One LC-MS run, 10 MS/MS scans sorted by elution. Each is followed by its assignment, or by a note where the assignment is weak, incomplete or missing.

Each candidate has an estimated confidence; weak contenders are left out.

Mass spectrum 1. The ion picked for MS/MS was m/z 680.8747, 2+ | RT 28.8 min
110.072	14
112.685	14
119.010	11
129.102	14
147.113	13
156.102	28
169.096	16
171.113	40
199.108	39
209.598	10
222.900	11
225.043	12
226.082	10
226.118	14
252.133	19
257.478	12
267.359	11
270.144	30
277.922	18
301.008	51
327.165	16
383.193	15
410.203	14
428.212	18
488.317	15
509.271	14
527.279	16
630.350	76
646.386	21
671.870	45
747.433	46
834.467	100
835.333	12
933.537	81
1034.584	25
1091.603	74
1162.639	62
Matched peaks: 488.317 [y(3)], 646.386 [y(5)], 747.433 [y(6)], 834.467 [y(7)], 933.537 [y(8)], 1034.584 [y(9)], 1091.603 [y(10)], 1162.639 [y(11)], 630.350 [y(12) 2+], 199.108 [b(2)], 270.144 [b(3)], 327.165 [b(4)], 428.212 [b(5)], 527.279 [b(6)], 252.133 [b(3)-H2O], 410.203 [b(5)-H2O], 509.271 [b(6)-H2O], 171.113 [a(2)], 671.870 [p-H2O 2+], 169.096 [internal PA], 226.118 [internal PAG]
Sequence: TPAGTVSTSAK(lac)LR
ID confidence: probable

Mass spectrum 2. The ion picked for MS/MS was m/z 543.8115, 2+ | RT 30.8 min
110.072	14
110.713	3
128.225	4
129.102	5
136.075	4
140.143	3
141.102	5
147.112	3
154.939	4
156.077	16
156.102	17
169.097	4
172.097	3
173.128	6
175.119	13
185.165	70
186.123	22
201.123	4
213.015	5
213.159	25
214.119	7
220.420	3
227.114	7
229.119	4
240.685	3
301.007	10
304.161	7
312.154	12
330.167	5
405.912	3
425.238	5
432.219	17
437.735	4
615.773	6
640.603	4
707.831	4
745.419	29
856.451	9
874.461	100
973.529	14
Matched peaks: 175.119 [y(1)], 304.161 [y(2)], 432.219 [y(3)], 745.419 [y(5)], 874.461 [y(6)], 437.735 [y(6) 2+], 973.529 [y(7)], 213.159 [b(2)], 856.451 [y(6)-H2O], 185.165 [a(2)], 201.123 [internal VE-CO], 229.119 [internal VE], 312.154 [internal EK(lac)-H2O], 330.167 [internal EK(lac)]
Sequence: LVEK(lac)LQER
ID confidence: probable

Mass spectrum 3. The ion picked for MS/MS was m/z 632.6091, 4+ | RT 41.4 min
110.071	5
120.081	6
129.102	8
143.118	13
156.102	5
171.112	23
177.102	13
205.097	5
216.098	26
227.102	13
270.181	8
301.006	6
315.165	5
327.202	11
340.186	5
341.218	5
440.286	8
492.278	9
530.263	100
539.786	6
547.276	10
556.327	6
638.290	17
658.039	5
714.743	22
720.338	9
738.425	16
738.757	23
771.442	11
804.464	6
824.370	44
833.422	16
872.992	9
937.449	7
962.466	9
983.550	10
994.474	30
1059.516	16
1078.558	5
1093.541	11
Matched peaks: 983.550 [y(9)], 492.278 [y(9) 2+], 556.327 [y(10) 2+], 804.464 [y(14) 2+], 872.992 [y(15) 2+], 658.039 [y(17) 3+], 714.743 [y(19) 3+], 738.425 [y(20) 3+], 771.442 [y(21) 3+], 216.098 [b(2)], 315.165 [b(3)], 129.102 [y(1)-H2O], 341.218 [internal LNL], 110.071 [imm. H], 120.081 [imm. F], 738.757 [y(20) 3+ iso1]
Sequence: TNVAGLNLHFIHVKPK(lac)NVPAGTK
ID confidence: unlikely
Next best: TNVAGLNLHFIHVKPKNVPAGTK(lac) [unlikely]
The peaks do not settle the modification site.

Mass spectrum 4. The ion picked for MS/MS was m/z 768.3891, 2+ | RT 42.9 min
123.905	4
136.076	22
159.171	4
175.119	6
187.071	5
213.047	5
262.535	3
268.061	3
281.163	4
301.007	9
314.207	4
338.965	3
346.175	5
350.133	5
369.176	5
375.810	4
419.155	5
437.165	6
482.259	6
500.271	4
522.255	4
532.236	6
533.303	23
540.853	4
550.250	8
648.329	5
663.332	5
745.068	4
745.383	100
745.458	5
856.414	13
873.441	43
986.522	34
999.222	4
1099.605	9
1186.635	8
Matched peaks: 175.119 [y(1)], 533.303 [y(4)], 648.329 [y(5)], 745.383 [y(6)], 873.441 [y(7)], 986.522 [y(8)], 1099.605 [y(9)], 1186.635 [y(10)], 187.071 [b(2)], 350.133 [b(3)], 437.165 [b(4)], 550.250 [b(5)], 663.332 [b(6)], 856.414 [y(7)-NH3], 419.155 [b(4)-H2O], 532.236 [b(5)-H2O], 522.255 [a(5)], 314.207 [internal SLI], 136.076 [imm. Y]
Sequence: GEYSLIQPDGTK(lac)R
ID confidence: possible
Next best: GEYSLLQPDGTK(lac)R [possible]
These differ only by I and L, which have the same mass.

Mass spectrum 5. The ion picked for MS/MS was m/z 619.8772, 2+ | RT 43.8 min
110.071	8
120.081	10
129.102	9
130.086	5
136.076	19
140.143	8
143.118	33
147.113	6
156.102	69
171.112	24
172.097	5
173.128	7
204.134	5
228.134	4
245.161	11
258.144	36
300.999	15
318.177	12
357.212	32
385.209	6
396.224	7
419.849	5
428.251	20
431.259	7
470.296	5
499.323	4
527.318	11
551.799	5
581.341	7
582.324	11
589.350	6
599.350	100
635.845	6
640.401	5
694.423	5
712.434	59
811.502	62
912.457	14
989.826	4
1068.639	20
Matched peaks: 147.113 [y(1)], 204.134 [y(2)], 318.177 [y(3)], 431.259 [y(4)], 599.350 [y(6)], 712.434 [y(7)], 811.502 [y(8)], 1068.639 [y(10)], 171.112 [b(2)], 228.134 [b(3)], 428.251 [b(4)], 527.318 [b(5)], 640.401 [b(6)], 129.102 [y(1)-H2O], 130.086 [y(1)-NH3], 582.324 [y(6)-NH3], 143.118 [a(2)], 499.323 [a(5)], 258.144 [internal GK(lac)], 357.212 [internal VGK(lac)], 396.224 [internal PALN], 470.296 [internal GK(lac)VI]
Sequence: AVGK(lac)VIPALNGK
ID confidence: probable

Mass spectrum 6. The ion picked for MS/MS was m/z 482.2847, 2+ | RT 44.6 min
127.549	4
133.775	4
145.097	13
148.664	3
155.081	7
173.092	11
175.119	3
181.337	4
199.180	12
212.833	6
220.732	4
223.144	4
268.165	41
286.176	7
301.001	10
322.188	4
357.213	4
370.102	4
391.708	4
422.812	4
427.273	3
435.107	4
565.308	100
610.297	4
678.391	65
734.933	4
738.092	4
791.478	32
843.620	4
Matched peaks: 175.119 [y(1)], 322.188 [y(2)], 565.308 [y(4)], 678.391 [y(5)], 791.478 [y(6)], 173.092 [b(2)], 286.176 [b(3)], 155.081 [b(2)-H2O], 268.165 [b(3)-H2O], 145.097 [a(2)], 357.213 [internal LGK(cm)]
Sequence: ATLLGK(cm)FR
ID confidence: likely

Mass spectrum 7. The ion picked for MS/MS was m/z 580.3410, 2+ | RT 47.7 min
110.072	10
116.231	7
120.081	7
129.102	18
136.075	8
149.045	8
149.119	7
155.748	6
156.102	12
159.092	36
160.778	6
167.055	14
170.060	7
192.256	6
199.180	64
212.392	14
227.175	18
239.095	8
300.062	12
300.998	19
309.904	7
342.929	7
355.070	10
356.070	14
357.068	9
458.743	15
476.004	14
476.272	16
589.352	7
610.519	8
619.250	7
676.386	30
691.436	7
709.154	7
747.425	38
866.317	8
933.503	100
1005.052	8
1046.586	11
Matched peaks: 476.272 [y(3)], 589.352 [y(4)], 676.386 [y(5)], 747.425 [y(6)], 933.503 [y(7)], 1046.586 [y(8)], 227.175 [b(2)], 129.102 [y(1)-H2O], 458.743 [y(7)-NH3 2+], 199.180 [a(2)], 159.092 [imm. W]
Sequence: IIWASIK(lac)EK
ID confidence: probable

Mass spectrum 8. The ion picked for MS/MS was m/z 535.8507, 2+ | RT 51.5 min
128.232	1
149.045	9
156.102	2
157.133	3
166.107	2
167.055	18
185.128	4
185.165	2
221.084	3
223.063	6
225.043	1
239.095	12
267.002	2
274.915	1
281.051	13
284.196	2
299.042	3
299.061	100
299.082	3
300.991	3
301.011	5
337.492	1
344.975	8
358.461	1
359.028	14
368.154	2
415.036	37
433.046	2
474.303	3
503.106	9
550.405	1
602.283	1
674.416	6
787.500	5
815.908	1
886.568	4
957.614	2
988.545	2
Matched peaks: 474.303 [y(4)], 674.416 [y(5)], 787.500 [y(6)], 886.568 [y(7)], 957.614 [y(8)], 185.128 [b(2)], 284.196 [b(3)], 157.133 [a(2)]
Sequence: LAVIK(lac)LVSR
ID confidence: possible

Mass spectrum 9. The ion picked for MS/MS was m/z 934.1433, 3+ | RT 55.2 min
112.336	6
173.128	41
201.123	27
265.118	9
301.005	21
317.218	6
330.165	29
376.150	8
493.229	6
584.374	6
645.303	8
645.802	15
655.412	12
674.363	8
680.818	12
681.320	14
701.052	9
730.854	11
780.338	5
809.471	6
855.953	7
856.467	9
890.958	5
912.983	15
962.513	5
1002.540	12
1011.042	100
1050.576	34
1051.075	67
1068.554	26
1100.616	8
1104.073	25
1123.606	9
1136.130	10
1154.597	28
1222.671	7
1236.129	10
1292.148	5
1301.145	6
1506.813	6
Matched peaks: 317.218 [y(3)], 584.374 [y(6)], 655.412 [y(7)], 201.123 [b(2)], 330.165 [b(3)], 493.229 [b(4)], 780.338 [b(7)], 173.128 [a(2)]
Sequence: TVEYTADPVN(deam)GFNAVVHK(hib)DAPAVAVK picked at isotope +1
ID confidence: unlikely
Next best: TVEYTADPVNGFN(deam)AVVHK(hib)DAPAVAVK picked at isotope +1 [unlikely]

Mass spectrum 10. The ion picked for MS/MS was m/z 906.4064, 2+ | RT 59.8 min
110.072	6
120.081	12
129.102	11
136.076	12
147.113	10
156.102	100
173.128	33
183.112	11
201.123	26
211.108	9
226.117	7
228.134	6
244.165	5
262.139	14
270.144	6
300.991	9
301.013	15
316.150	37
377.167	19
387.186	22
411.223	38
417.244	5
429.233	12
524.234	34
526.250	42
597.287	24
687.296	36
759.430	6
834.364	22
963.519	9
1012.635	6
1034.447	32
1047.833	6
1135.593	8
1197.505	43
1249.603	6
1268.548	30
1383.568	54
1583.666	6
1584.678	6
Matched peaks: 147.113 [y(1)], 262.139 [y(2)], 377.167 [y(3)], 524.234 [y(4)], 687.296 [y(5)], 834.364 [y(6)], 1034.447 [y(8)], 1197.505 [y(9)], 1268.548 [y(10)], 1383.568 [y(11)], 429.233 [b(3)], 129.102 [y(1)-H2O], 211.108 [b(2)-H2O], 411.223 [b(3)-H2O], 526.250 [b(4)-H2O], 597.287 [b(5)-H2O], 201.123 [a(2)], 316.150 [internal K(lac)D], 387.186 [internal K(lac)DA], 120.081 [imm. F], 136.076 [imm. Y]
Sequence: EVK(lac)DAYEAFYFDDK
ID confidence: probable

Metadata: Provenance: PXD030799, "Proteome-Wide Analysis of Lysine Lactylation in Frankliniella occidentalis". The sample under study is from Frankliniella sp. BIOUG14947-G11. Whole thrips ground in liquid nitrogen, urea lysis, TCA precipitation, trypsin digestion, anti-L-lactyllysine antibody immunoaffinity enrichment; nanoLC reversed-phase C18, 60 min gradient, Orbitrap data-dependent MS/MS (HCD). Sample conditions: material: whole insect; extract: anti-lactyllysine immunoaffinity enrichment. The proteins had been digested by trypsin. The measurements used Q Exactive HF as the mass spectrometer and HCD for fragmentation.